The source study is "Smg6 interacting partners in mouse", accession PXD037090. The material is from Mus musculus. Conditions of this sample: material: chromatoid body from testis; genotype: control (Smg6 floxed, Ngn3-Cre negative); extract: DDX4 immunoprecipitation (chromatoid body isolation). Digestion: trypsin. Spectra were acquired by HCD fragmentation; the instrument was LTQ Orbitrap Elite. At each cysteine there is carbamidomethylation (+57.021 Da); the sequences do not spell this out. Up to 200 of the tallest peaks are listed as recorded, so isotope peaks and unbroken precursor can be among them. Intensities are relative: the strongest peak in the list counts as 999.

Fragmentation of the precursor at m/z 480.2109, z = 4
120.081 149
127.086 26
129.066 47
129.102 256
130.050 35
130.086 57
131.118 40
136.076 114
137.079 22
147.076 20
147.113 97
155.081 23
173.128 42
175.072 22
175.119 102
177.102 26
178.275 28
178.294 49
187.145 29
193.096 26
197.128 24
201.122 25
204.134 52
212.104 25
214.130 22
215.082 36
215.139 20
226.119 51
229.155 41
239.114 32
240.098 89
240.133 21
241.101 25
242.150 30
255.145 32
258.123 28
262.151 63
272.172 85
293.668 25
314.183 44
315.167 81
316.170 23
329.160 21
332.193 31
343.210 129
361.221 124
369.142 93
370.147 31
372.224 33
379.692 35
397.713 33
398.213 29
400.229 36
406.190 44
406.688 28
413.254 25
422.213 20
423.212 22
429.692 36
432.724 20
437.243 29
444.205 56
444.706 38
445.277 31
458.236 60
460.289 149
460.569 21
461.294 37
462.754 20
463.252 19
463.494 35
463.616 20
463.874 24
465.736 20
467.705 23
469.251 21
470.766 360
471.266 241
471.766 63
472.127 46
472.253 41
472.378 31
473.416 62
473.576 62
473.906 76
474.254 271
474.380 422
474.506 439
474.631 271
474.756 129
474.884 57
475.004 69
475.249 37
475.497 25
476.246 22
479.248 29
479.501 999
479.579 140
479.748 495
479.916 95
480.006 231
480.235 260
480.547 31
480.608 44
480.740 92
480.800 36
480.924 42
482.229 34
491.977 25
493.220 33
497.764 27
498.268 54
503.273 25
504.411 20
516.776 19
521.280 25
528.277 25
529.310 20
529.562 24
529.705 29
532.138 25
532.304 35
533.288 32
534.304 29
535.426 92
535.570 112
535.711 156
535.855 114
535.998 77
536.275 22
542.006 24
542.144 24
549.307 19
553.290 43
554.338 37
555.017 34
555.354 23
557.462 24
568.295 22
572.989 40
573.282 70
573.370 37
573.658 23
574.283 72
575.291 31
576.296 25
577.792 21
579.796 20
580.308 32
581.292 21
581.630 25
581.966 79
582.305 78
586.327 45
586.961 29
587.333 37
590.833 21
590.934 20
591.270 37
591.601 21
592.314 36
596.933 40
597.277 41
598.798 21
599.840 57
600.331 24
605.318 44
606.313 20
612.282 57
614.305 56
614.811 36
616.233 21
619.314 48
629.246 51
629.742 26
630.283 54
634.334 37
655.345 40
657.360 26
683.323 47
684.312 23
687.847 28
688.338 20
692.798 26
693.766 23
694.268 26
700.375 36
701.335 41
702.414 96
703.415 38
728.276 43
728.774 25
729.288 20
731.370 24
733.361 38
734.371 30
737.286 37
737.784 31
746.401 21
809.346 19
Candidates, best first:
1) [Acetyl]-SEFKCHHCEESLQGK: 0.90
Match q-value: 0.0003 | Protein match: Four and a half LIM domains 4 (Fhl4, Q8CDC8) | Position in protein: 2-16 | Taxon: Mus musculus | Order not fixed by the main ion series: E2-E9
Assignments: 129.102: y1-H2O; 120.081: immonium F; 147.113: y1; 315.167: y3-NH3; 130.086: y1-NH3; 204.134: y2; 629.246: b9++; 314.183: y3-H2O; 728.276: b11-H2O++; 596.933: y14+++; 737.286: b11++; 130.050: b1; 532.304: y5; 332.193: y3; 445.277: y4; 737.784: b11++ iso1; 629.742: b9++ iso1; 694.268: b10++ iso1; 728.774: b11-H2O++ iso1; 693.766: b10++; 316.170: y3-NH3 iso1